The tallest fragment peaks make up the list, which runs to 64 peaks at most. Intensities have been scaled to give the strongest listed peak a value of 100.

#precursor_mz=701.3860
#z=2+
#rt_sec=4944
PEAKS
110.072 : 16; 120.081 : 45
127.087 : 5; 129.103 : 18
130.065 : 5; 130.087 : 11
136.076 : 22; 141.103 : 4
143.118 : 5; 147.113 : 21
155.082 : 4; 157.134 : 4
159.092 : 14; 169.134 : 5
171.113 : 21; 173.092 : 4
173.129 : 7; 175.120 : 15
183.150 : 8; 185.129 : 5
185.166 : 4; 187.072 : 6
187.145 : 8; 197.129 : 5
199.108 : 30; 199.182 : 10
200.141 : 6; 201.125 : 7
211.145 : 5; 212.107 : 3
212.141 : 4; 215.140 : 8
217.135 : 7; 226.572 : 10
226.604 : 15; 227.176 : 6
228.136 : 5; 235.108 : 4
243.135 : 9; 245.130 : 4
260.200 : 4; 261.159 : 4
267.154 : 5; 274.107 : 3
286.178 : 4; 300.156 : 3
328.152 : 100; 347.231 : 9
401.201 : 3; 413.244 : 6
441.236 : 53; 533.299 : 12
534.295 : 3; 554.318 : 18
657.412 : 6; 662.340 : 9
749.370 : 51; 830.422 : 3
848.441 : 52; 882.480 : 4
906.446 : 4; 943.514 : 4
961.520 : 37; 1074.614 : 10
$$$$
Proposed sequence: [+27.9949]-GLELLVSEGESIK (confidence 90%)
Modified residues: formylation on the N-terminus
Chemical formula: C61H104N14O23
Calculated monoisotopic mass: 1400.7399 Da
Mass error: +12.5 ppm
Share of listed intensity explained: 66%
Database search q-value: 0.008
Residues the ladder does not order: G1-L2, G9-E10
Peak annotations:
129.103 y1-H2O
130.087 y1-NH3
147.113 y1
171.113 a2
173.129 SI-CO internal
187.072 EG internal
199.108 b2
199.182 LL-CO internal
201.125 SI internal
215.140 LE-CO internal
227.176 LL internal
243.135 LE internal
260.200 y2
274.107 SEG internal
300.156 a3
328.152 b3
347.231 y3
413.244 a4
441.236 b4
533.299 y5
554.318 b5
662.340 y6
749.370 y7
830.422 y8-H2O
848.441 y8
943.514 y9-H2O
961.520 y9
1074.614 y10

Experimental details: Biological source: Arabidopsis thaliana. Sample details: strain: Col-0; genotype: wild type; treatment: 15N metabolic labelling. The digesting enzyme was trypsin. The fragmentation method was HCD, and the measurements were made on Orbitrap Exploris 240.